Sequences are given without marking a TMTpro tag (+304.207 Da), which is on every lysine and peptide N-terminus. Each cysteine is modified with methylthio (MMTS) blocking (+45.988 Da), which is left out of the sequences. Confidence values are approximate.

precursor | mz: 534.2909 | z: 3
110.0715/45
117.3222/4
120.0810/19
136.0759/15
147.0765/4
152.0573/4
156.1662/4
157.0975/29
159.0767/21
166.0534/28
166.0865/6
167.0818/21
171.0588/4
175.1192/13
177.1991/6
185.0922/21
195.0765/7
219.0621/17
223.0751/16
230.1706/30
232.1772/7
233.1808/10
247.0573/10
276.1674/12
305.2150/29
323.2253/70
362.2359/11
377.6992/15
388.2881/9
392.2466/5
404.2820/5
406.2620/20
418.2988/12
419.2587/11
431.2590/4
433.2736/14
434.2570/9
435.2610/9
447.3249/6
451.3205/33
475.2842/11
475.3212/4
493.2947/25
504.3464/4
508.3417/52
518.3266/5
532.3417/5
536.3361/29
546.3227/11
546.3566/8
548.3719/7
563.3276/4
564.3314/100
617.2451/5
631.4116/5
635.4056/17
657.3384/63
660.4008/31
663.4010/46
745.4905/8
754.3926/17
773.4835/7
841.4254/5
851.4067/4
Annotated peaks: 305.2150 is tag ion, 377.6992 is y4^2, 406.2620 is b1, 451.3205 is y1, 475.2842 is b2-H2O, 493.2947 is b2, 508.3417 is y2, 536.3361 is a3, 546.3227 is b3-H2O, 564.3314 is b3, 635.4056 is a4, 657.3384 is y3, 663.4010 is b4, 754.3926 is y4, 841.4254 is y5
Matches:
1. TSAVPSPCGK, 99%
Monoisotopic mass: 1599.8610 Da | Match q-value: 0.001 | Source protein: Very long-chain specific acyl-CoA dehydrogenase, mitochondrial (ACADVL, P49748) | Location: 230-239 | Order taken from the database: none

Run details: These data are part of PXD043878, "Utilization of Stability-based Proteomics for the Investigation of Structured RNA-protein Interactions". This sample is of Homo sapiens origin. Recorded for this sample: strain: LNCaP; material: nuclear lysate. Digested with trypsin. The measurements used Orbitrap Exploris 480 as the mass spectrometer and HCD for fragmentation.